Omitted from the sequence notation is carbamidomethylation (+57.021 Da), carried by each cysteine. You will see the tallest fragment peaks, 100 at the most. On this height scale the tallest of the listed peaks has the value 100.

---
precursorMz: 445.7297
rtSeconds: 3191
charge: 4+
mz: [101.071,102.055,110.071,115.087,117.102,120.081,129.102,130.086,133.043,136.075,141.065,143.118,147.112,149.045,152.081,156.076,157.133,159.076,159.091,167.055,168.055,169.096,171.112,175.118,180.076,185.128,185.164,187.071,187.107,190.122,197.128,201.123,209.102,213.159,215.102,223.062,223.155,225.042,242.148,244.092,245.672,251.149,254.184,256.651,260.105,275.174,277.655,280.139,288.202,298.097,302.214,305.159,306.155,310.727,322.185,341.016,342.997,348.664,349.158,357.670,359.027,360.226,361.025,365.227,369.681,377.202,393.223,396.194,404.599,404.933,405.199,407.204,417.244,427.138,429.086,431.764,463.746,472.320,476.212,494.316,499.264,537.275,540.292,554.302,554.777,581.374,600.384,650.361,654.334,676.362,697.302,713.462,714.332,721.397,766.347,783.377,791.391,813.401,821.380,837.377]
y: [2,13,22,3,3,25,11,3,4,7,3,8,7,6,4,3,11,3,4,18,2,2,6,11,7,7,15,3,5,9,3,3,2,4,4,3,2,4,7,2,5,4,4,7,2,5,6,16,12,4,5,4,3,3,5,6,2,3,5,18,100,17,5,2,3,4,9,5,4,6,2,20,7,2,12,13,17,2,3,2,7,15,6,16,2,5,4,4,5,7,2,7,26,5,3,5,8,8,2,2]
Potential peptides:
1. AAHIFNEALVCHQ[Deamidated]IR	almost certain, 99%
PTMs: deamidation on Q13
Calculated mass: 1778.8886 Da
Precursor mass error: +0.6 ppm
Bond coverage: 12 of 14
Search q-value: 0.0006
Species: Homo sapiens
Precursor neutral mass: 1778.890 Da
Residues the ladder does not order: A1-H3
Explained peaks: 175.118 -> y1+, 288.202 -> y2+, 417.244 -> y3+, 554.302 -> y4+, 277.655 -> y4++, 714.332 -> y5+, 357.670 -> y5++, 813.401 -> y6+, 407.204 -> y6++, 463.746 -> y7++, 499.264 -> y8++, 280.139 -> b3+, 393.223 -> b4+, 540.292 -> b5+, 654.334 -> b6+, 783.377 -> b7+, 537.275 -> y4-NH3+, 697.302 -> y5-NH3+, 349.158 -> y5-NH3++, 554.777 -> y9-H2O++, 766.347 -> b7-NH3+, 115.087 -> a2+, 365.227 -> a4+, 322.185 -> internal-AHI, 427.138 -> internal-CHQ[Deamidated], 102.055 -> imm E, 110.071 -> imm H, 120.081 -> imm F, 133.043 -> imm C(cam)

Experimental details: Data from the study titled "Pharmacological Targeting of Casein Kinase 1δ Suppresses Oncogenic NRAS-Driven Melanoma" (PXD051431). The sample is from Homo sapiens. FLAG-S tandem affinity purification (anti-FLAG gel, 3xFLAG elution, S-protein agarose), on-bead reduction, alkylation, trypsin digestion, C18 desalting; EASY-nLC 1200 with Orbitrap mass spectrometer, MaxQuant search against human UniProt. Experimental condition: material: cells; treatment: bait: FLAG-S-USP46; extract: tandem affinity purification (anti-FLAG then S-protein). Protease used: trypsin. Instrument = Q Exactive; fragmentation = HCD.